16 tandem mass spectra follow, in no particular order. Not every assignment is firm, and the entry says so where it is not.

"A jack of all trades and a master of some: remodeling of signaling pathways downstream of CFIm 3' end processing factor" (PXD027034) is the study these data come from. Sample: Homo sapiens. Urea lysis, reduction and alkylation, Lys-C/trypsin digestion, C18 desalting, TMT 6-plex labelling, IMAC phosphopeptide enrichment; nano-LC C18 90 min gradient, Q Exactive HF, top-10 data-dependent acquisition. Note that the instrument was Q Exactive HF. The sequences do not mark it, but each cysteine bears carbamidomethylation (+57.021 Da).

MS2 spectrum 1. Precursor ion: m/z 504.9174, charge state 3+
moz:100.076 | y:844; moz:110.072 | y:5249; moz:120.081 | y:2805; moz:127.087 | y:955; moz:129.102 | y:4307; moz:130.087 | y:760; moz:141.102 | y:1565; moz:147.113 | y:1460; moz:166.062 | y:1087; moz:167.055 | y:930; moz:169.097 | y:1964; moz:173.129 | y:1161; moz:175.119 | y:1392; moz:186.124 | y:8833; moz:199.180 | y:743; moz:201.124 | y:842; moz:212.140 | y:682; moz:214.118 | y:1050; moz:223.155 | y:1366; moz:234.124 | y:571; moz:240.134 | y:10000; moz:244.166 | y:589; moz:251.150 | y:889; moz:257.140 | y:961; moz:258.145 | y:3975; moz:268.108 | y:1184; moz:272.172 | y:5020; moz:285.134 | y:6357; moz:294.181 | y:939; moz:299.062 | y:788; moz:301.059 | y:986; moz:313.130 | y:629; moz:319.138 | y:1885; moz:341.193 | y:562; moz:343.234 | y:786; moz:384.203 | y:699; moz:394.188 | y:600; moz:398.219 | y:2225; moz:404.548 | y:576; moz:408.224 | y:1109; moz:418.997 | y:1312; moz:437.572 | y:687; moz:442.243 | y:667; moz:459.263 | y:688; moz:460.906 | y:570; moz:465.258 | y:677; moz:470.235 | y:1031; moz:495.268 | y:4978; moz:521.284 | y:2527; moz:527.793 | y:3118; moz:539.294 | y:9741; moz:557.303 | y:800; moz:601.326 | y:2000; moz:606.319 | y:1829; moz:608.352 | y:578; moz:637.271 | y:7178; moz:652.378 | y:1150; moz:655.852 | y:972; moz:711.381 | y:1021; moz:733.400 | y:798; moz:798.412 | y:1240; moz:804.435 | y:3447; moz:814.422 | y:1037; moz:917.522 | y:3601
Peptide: NVFHIAS[Phospho]QKNFK
Posterior probability: 99%
Lower-ranked matches: nothing close
Formula: C66H102N19O20P
Error: +1.2 ppm
Protein match: Ribosomal biogenesis factor (RBIS, Q8N0T1)
Measured neutral mass: 1511.730 Da
Order not shown by the fragments: N1-V2, F3-K9
Fragment annotation:
  110.072 H immonium
  120.081 F immonium
  129.102 y1-H2O+
  130.087 y1-NH3+
  147.113 y1+
  186.124 a2+
  214.118 b2+
  294.181 y2+
  384.203 int VFH
  398.219 int FHI
  408.224 y3+
  459.263 y8-H3PO4++
  527.793 y9-H3PO4++
  601.326 y10-H3PO4++
  733.400 y6-H3PO4+
  804.435 y7-H3PO4+
  917.522 y8-H3PO4+

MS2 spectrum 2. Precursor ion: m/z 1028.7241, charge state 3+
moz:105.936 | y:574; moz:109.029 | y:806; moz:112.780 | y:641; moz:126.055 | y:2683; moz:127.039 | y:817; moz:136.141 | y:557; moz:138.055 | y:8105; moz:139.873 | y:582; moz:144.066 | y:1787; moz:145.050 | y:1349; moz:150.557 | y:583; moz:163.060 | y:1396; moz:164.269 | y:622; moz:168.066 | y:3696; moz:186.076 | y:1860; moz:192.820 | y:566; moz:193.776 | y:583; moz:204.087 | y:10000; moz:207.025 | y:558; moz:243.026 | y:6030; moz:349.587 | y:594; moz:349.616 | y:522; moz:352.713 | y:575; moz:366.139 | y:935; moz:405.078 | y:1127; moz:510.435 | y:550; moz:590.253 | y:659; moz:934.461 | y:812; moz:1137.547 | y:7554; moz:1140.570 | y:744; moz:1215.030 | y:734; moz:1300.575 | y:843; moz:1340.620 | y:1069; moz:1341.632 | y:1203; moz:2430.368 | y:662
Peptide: no confident match
Measured neutral mass: 3083.150 Da

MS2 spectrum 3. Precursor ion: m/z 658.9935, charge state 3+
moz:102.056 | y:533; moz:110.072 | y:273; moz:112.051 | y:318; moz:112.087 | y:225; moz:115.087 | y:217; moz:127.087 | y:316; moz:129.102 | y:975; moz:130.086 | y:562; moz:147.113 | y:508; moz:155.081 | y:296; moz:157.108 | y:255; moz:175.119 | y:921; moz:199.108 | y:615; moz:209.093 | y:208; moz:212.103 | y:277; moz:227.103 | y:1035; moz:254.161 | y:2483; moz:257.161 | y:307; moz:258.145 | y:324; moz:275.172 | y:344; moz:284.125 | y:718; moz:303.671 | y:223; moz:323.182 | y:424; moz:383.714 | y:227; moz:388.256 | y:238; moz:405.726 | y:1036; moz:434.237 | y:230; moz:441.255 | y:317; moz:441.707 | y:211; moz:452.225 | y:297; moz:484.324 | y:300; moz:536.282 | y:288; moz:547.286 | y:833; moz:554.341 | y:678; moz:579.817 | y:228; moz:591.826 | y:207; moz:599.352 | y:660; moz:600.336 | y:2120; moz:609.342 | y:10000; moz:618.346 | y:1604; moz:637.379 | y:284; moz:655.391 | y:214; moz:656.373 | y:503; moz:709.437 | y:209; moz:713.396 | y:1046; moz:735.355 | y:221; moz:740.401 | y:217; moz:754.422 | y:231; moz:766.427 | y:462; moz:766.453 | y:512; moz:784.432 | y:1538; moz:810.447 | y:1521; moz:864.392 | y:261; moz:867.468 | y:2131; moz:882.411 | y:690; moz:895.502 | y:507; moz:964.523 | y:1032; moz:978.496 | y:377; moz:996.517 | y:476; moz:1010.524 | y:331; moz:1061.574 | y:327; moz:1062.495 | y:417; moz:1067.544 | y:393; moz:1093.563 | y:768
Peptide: KRSS[Phospho]ITEPEGPGGPNIQK
Posterior probability: 50%
Lower-ranked matches: KRS[Phospho]SITEPEGPGGPNIQK (50%)
Protein match: Apoptosis-stimulating of p53 protein 1 (PPP1R13B, Q96KQ4)
Measured neutral mass: 1973.959 Da
Fragment annotation (first sequence):
  102.056 E immonium
  112.087 R-NH3 immonium
  129.102 y1-H2O+
  130.086 y1-NH3+
  147.113 y1+
  212.103 int GPG
  257.161 y2-H2O+
  258.145 y2-NH3+
  275.172 y2+
  284.125 int PEG
  388.256 y3+
  405.726 y8++
  434.237 y9++
  441.255 b4-H3PO4+
  441.707 b7++
  536.282 int PGGPNI
  547.286 y11++
  554.341 b5-H3PO4+
  599.352 y5+
  655.391 b6-H3PO4+
  656.373 y6+
  713.396 y7+
  735.355 b6-H2O+
  784.432 b7-H3PO4+
  810.447 y8+
  864.392 b7-H2O+
  867.468 y9+
  882.411 b7+
  978.496 y10-H2O+
  996.517 y10+
  1010.524 b9-H3PO4+
  1067.544 b10-H3PO4+
  1093.563 y11+

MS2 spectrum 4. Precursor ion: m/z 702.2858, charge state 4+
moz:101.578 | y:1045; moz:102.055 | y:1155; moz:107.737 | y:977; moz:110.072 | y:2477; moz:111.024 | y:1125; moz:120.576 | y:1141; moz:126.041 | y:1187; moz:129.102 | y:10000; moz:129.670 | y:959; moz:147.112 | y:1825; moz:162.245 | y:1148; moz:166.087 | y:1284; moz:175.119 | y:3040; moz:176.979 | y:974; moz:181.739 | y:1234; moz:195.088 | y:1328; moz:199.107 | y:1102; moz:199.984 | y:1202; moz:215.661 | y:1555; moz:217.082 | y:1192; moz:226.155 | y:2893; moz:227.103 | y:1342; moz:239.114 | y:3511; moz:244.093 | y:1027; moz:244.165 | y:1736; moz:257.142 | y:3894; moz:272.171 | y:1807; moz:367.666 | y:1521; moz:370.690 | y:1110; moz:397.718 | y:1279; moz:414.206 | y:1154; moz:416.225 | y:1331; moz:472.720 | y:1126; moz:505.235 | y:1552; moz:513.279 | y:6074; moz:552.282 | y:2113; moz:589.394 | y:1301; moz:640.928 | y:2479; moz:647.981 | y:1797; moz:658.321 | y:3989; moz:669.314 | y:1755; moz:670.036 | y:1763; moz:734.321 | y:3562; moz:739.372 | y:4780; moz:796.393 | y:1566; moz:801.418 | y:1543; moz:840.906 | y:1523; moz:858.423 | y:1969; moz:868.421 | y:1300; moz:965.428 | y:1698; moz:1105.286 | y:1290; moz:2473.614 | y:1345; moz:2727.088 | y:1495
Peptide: unassigned
Measured neutral mass: 2805.114 Da

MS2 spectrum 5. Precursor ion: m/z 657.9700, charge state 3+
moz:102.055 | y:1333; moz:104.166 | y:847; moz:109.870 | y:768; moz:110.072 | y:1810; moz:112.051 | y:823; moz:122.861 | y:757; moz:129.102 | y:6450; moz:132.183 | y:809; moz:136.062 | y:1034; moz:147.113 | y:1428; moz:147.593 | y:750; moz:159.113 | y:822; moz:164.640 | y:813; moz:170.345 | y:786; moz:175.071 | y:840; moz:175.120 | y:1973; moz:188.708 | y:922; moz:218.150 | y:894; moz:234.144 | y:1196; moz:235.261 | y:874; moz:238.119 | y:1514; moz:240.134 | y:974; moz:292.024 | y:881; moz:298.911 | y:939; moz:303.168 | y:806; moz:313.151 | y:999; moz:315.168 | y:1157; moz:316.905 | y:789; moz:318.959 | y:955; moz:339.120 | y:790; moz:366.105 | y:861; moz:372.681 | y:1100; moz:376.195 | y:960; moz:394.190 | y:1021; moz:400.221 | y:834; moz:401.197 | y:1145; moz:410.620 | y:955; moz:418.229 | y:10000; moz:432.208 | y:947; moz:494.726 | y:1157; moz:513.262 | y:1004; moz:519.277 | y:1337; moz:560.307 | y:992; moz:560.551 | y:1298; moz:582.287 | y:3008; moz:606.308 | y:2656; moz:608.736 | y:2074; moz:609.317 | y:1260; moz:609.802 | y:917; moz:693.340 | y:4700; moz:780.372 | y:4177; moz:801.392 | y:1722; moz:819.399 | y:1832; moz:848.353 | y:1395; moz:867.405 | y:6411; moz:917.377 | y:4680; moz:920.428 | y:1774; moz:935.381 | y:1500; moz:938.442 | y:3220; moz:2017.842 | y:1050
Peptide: KDAPTS[Phospho]PASVASSSSTPSSK
Posterior probability: 95%
Lower-ranked matches: nothing close
Formula: C77H131N22O36P
Error: +2.4 ppm
Protein match: Transducin-like enhancer protein 3 (TLE3, Q04726)
Measured neutral mass: 1970.888 Da
Order not shown by the fragments: K1-A3, P4-T5, S6-A8, P17-S18
Fragment annotation:
  129.102 y1-H2O+
  147.113 y1+
  175.071 int SS
  234.144 y2+
  303.168 y3-H2O+
  315.168 b3+
  366.105 int PTS[Phospho]
  400.221 y4-H2O+
  418.229 y4+
  513.262 b5+
  519.277 y5+
  582.287 b6-H3PO4+
  606.308 y6+
  693.340 y7+
  780.372 y8+
  848.353 b8+
  867.405 y9+
  917.377 b9-H2O+
  920.428 y10-H2O+
  935.381 b9+
  938.442 y10+

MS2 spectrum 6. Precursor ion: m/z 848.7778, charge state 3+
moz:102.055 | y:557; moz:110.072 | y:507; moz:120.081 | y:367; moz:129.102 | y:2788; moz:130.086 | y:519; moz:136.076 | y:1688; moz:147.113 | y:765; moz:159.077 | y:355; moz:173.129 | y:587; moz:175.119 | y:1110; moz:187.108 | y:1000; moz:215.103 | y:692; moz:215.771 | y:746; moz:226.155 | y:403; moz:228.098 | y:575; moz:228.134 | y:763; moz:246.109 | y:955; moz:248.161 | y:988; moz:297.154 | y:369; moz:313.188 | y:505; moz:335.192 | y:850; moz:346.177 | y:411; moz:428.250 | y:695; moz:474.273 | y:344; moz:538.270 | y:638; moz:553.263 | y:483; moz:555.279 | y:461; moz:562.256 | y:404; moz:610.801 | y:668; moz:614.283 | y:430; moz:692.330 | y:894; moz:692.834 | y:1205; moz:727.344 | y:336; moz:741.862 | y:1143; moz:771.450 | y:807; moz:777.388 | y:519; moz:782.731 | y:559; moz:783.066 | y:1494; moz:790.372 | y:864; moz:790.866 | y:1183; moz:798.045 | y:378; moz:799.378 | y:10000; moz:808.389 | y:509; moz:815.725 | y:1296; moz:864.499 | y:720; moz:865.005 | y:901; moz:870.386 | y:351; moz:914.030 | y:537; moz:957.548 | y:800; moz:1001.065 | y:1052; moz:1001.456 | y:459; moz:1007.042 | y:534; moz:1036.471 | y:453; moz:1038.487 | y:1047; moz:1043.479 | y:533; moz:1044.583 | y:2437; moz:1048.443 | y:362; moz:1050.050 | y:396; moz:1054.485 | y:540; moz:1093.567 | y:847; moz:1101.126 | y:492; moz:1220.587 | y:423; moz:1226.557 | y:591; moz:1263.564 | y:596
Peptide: no reliable match
Measured neutral mass: 2543.312 Da

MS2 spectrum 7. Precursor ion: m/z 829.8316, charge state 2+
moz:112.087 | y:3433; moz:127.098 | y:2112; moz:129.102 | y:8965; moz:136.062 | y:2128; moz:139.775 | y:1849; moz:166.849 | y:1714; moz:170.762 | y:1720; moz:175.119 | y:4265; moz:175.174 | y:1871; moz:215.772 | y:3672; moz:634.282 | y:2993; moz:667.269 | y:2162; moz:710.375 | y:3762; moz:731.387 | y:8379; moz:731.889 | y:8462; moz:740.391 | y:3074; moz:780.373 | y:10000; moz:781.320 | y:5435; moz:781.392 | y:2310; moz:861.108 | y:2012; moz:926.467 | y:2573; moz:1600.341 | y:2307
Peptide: unassigned
Measured neutral mass: 1657.649 Da

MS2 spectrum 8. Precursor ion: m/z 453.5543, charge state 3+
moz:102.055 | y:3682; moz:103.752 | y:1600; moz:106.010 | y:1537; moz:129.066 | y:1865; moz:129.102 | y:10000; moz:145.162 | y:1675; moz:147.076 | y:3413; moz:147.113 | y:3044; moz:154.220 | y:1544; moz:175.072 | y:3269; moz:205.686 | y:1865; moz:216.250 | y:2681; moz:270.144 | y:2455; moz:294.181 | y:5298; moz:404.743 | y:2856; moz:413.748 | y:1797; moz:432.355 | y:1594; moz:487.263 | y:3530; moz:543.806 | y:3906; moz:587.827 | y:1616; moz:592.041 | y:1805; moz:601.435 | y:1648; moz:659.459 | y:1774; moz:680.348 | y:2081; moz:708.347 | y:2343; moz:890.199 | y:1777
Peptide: not identified
Measured neutral mass: 1357.641 Da

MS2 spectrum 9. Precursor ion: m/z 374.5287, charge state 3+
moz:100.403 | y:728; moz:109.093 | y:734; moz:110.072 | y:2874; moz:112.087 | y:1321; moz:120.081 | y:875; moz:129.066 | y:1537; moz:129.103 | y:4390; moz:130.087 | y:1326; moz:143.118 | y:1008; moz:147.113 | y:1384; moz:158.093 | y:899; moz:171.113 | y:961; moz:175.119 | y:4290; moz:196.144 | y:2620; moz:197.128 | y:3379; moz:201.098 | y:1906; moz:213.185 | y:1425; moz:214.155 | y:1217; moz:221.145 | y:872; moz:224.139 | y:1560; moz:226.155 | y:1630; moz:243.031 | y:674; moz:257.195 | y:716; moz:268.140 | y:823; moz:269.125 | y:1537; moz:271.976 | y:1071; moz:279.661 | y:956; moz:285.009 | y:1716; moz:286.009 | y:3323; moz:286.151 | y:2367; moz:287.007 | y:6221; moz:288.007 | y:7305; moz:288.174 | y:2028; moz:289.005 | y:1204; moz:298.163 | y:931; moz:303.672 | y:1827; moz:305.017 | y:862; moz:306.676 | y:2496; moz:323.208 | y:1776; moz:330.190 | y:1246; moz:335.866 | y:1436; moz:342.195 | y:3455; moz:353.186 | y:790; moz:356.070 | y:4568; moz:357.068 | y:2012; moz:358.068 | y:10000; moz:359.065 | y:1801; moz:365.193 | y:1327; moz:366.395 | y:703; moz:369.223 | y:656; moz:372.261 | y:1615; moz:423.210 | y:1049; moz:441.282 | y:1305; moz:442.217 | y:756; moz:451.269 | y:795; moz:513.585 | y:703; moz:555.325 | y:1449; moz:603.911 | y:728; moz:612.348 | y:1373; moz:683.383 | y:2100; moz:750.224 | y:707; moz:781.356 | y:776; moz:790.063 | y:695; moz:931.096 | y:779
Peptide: QLVAGNS[Phospho]PKK
Posterior probability: 99%
Lower-ranked matches: nothing close
Formula: C45H81N14O17P
Error: +0.1 ppm
Protein match: Ribosomal RNA processing protein 36 homolog (RRP36, Q96EU6)
Measured neutral mass: 1120.564 Da
Order not shown by the fragments: Q1-V3, A4-S7, P8-K9
Fragment annotation:
  129.103 y1-H2O+
  130.087 y1-NH3+
  147.113 y1+
  214.155 a2+
  221.145 y4-H3PO4++
  224.139 b2-H2O+
  257.195 y2-H2O+
  306.676 y6-H3PO4++
  323.208 b3-H2O+
  342.195 y7-H3PO4++
  372.261 y3+
  441.282 y4-H3PO4+
  451.269 b5-H2O+
  555.325 y5-H3PO4+
  612.348 y6-H3PO4+
  683.383 y7-H3PO4+
  781.356 y7+

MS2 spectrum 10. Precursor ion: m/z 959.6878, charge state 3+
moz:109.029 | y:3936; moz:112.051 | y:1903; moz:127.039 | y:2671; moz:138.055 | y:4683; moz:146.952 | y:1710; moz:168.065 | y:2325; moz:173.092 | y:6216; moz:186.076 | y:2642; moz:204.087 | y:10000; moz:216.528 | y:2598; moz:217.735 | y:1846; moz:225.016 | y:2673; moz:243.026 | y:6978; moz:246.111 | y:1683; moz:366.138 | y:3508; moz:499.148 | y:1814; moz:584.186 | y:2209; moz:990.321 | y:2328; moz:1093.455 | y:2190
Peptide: none found
Measured neutral mass: 2876.042 Da

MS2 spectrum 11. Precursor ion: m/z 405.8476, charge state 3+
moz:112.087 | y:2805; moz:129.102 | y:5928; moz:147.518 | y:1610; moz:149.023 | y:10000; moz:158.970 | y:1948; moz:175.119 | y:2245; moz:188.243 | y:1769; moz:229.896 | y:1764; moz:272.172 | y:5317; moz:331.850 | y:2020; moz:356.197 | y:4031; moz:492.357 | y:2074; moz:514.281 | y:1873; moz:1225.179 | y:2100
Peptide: unassigned
Measured neutral mass: 1214.521 Da

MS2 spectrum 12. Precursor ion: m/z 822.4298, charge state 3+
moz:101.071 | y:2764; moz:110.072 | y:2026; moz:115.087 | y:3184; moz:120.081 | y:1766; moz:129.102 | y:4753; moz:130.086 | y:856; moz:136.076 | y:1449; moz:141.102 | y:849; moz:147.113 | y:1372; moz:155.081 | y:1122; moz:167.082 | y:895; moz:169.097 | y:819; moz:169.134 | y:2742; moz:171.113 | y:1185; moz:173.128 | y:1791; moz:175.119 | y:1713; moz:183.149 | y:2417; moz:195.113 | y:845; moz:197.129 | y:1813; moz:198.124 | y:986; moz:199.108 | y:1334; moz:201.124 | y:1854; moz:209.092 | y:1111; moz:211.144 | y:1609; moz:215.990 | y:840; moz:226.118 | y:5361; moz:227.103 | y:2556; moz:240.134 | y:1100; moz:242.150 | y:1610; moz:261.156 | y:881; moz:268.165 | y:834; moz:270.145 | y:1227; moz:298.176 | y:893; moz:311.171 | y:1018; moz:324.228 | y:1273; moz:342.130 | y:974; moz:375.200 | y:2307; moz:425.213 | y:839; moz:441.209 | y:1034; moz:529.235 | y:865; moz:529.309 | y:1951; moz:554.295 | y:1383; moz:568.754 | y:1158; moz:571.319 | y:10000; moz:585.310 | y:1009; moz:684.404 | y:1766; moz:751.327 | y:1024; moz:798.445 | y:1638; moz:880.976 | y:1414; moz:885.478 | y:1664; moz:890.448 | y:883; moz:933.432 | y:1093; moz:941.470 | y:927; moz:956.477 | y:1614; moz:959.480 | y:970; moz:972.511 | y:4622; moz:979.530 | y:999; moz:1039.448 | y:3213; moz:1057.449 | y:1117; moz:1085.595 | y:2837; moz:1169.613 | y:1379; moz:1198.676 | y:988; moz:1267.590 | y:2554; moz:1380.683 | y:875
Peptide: KLSNSSSSVS[Phospho]PLILSSNLPVNNK
Posterior probability: 55%
Lower-ranked matches: KLSNSSSS[Phospho]VSPLILSSNLPVNNK (10%); KLSNS[Phospho]SSSVSPLILSSNLPVNNK (10%); KLS[Phospho]NSSSSVSPLILSSNLPVNNK (10%)
Protein match: Ashwin (C2orf49, Q9BVC5)
Measured neutral mass: 2464.268 Da
Fragment annotation (first sequence):
  129.102 y1-H2O+
  130.086 y1-NH3+
  147.113 y1+
  261.156 y2+
  311.171 int PVN
  324.228 int PLI
  375.200 y3+
  425.213 int PVNN
  529.235 b10++
  554.295 y5-NH3+
  568.754 b11-H2O++
  571.319 y5+
  585.310 b12-H3PO4++
  684.404 y6+
  798.445 y7+
  885.478 y8+
  890.448 b9+
  959.480 b10-H3PO4+
  972.511 y9+
  1039.448 b10-H2O+
  1057.449 b10+
  1085.595 y10+
  1169.613 b12-H3PO4+
  1198.676 y11+
  1267.590 b12+
  1380.683 b13+

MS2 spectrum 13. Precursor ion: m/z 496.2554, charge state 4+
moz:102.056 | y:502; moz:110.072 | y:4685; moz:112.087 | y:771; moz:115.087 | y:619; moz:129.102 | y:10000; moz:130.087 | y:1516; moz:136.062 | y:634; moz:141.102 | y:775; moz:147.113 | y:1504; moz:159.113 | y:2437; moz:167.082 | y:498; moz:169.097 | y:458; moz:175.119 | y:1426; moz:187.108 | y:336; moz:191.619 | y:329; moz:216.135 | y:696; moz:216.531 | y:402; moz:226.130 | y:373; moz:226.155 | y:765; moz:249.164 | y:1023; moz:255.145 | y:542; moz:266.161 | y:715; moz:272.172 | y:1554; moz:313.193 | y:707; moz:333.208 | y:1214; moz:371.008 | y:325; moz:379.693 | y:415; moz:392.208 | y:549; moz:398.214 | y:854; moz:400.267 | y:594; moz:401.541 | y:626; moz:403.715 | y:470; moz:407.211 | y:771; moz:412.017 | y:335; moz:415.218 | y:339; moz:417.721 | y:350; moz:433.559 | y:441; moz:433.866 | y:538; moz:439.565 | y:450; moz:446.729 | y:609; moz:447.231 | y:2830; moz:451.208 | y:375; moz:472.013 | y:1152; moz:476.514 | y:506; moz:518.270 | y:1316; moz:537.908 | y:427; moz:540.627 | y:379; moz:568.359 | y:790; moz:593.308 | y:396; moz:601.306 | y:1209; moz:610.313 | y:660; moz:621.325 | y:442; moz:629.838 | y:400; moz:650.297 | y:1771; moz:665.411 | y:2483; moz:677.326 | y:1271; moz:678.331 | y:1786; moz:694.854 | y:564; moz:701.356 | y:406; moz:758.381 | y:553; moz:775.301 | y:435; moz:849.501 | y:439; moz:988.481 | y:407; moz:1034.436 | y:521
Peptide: not identified
Measured neutral mass: 1980.992 Da

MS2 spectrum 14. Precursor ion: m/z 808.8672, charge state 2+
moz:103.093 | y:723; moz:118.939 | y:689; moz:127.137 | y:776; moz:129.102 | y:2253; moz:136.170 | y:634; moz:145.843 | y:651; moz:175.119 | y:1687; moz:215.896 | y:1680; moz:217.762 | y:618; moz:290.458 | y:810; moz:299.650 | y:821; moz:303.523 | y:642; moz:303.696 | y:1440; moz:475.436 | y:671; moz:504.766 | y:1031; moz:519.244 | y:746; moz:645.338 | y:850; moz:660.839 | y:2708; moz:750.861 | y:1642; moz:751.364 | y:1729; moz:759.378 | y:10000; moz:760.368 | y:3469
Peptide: unknown
Measured neutral mass: 1615.720 Da

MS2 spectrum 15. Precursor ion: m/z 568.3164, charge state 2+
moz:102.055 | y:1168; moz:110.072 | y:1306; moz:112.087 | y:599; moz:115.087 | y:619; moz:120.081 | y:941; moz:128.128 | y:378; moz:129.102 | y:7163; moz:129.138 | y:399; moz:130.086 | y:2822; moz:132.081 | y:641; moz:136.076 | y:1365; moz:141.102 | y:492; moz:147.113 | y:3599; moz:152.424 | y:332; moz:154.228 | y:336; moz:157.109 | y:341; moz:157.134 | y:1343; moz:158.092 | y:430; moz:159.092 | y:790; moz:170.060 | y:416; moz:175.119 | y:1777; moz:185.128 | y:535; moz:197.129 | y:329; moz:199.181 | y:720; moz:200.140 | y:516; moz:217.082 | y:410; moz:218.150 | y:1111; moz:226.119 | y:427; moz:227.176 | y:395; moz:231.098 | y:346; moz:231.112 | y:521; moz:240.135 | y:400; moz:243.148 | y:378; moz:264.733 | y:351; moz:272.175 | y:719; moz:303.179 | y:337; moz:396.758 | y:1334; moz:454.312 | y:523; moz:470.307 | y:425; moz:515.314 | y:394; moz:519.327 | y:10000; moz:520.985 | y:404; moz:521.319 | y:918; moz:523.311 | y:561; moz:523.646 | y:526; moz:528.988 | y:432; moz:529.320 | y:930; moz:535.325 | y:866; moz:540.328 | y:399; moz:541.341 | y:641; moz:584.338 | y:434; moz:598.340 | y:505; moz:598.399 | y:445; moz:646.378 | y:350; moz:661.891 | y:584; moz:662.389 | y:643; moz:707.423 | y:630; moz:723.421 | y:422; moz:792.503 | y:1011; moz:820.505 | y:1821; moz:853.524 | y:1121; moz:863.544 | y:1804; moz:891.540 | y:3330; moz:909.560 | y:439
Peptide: none found
Measured neutral mass: 1134.618 Da

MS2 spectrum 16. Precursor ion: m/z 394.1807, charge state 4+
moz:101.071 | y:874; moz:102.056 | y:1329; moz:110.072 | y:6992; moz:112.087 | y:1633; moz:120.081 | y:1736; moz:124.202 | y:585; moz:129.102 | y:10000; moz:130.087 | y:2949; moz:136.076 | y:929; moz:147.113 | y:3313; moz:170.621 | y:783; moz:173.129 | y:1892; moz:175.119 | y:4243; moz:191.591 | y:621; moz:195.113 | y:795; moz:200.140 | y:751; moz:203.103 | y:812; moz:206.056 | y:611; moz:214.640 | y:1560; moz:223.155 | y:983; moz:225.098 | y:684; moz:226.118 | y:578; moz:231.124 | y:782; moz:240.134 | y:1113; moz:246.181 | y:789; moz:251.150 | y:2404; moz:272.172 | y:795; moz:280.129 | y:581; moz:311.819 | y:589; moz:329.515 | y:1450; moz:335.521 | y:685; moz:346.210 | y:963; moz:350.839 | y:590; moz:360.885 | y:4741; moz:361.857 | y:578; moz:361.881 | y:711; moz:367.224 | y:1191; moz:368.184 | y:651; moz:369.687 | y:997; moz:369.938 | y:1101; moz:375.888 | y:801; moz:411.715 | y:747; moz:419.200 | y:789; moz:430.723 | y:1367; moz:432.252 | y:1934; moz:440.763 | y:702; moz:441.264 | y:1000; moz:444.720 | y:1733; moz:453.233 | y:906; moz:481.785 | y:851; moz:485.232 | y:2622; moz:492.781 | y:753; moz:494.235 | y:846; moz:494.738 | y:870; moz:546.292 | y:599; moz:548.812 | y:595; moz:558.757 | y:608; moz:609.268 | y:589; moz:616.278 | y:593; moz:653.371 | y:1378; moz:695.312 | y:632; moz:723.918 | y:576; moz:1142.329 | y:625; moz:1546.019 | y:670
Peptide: HISES[Phospho]HEKGENVK
Posterior probability: 55%
Lower-ranked matches: HIS[Phospho]ESHEKGENVK (45%)
Protein match: Pericentriolar material 1 protein (PCM1, Q15154)
Measured neutral mass: 1572.694 Da
Fragment annotation (first sequence):
  102.056 E immonium
  110.072 H immonium
  129.102 y1-H2O+
  130.087 y1-NH3+
  147.113 y1+
  223.155 a2+
  246.181 y2+
  251.150 b2+
  369.687 p-H3PO4++++
  369.938 p-H3PO4++++ 13C
  494.235 b9-H3PO4++
  494.738 b9-H3PO4++ 13C
  546.292 y5+
  558.757 b10-H3PO4++